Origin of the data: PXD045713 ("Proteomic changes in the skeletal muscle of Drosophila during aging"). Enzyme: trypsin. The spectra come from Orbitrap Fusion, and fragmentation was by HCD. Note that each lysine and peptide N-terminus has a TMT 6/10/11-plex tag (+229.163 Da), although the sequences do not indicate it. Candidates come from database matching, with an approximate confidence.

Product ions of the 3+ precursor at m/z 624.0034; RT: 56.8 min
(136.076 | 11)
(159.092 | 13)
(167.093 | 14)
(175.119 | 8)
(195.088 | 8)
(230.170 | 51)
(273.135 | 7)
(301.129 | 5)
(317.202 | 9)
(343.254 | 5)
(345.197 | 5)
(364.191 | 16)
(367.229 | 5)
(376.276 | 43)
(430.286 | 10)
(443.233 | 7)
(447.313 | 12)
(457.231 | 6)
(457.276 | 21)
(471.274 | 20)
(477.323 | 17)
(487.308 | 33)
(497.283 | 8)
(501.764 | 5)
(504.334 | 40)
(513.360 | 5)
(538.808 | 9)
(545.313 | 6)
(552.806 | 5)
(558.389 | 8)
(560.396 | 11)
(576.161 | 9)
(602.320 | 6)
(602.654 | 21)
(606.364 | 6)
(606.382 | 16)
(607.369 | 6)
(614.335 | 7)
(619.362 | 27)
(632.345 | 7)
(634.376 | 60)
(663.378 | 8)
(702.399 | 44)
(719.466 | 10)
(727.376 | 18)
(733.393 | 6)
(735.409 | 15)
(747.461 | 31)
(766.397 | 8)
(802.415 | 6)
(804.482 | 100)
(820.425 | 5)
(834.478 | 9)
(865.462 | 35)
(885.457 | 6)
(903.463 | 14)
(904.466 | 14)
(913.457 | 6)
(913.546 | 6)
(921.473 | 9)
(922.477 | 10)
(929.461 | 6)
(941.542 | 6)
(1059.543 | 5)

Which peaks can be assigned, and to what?
b6 = 804.48, b4 = 634.38, whole tag = 230.17, y4-CH4SO = 702.40, y1 = 376.28, y2 = 504.33, y5-CH4SO = 865.46, b3 = 487.31, b5 = 747.46, y3 = 619.36, b7^2+ = 471.27, a4 = 606.38, GH-CO internal = 167.09, imm(Y) = 136.08, b2 = 430.29, a5 = 719.47, b1 = 317.20, y4 = 766.40, GH internal = 195.09, HY-CO internal = 273.14, b7 = 941.54, a7 = 913.55, y5 = 929.46, HY internal = 301.13, b8^2+ = 552.81, y7-CH4SO = 1059.54

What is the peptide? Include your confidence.
SIGFIGHYM(ox)DQK (prob. 99%)

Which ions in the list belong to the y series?
y1, y2, y3, y4 and y5.

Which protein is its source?
ATP-citrate synthase (Q6AWP8), residues 1078 to 1089 (shared; other genes: 1).